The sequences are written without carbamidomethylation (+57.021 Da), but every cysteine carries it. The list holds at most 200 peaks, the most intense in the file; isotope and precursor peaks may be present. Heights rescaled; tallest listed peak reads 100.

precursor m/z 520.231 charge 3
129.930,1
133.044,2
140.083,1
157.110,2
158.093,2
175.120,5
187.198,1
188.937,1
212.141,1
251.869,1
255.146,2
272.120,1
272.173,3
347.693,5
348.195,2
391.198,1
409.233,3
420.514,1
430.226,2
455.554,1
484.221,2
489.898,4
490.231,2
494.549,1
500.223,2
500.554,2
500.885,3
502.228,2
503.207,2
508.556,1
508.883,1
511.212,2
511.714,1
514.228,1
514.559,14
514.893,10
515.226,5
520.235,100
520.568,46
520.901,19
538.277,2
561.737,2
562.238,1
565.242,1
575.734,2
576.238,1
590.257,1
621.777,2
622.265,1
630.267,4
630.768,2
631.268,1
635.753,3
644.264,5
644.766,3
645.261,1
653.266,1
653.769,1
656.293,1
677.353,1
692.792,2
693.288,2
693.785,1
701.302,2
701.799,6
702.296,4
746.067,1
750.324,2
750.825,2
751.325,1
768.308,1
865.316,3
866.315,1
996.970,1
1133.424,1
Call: RCLCCDREHPR, very strong
Chemical formula: C59H99N25O19S3 | Monoisotopic mass: 1557.6711 Da | Protein match: Zinc finger protein Xfin-like (LOC113504581, A0A7E5WRG6) | Order not fixed by the main ion series: C5-D6
Fragment ions: [(133.04, "C(cam) immonium"), (157.11, "y1-18"), (158.09, "y1-17"), (175.12, "y1"), (255.15, "y2-17"), (272.17, "y2"), (347.69, "y5^2+"), (348.20, "y5^2+ 13C"), (409.23, "y3"), (430.23, "b3"), (511.21, "b7^2+"), (511.71, "b7^2+ 13C"), (514.23, "parent-18^3+"), (514.56, "parent-17^3+"), (514.89, "parent-17^3+ 13C"), (515.23, "parent-17^3+ 13C2"), (520.24, "parent^3+"), (520.57, "parent^3+ 13C"), (520.90, "parent^3+ 13C2"), (538.28, "y4"), (565.24, "y8^2+"), (575.73, "b8^2+"), (576.24, "b8^2+ 13C"), (590.26, "b4"), (621.78, "y9^2+"), (635.75, "b9-17^2+"), (644.26, "b9^2+"), (644.77, "b9^2+ 13C"), (677.35, "y5-17"), (692.79, "b10^2+"), (693.29, "y10-17^2+"), (693.79, "y10-17^2+ 13C"), (701.80, "y10^2+"), (702.30, "y10^2+ 13C"), (865.32, "b6"), (866.32, "b6 13C")]

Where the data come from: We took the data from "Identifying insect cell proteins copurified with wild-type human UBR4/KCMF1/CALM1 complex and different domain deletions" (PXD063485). Material from Trichoplusia ni was analysed. Recorded for this sample: strain: High Five cells; material: purified recombinant human UBR4/KCMF1/CALM1 complex with copurified insect proteins; extract: HisTrap affinity and size-exclusion purification. The enzyme used for digestion was trypsin. Data were collected with HCD fragmentation on Orbitrap Exploris 480.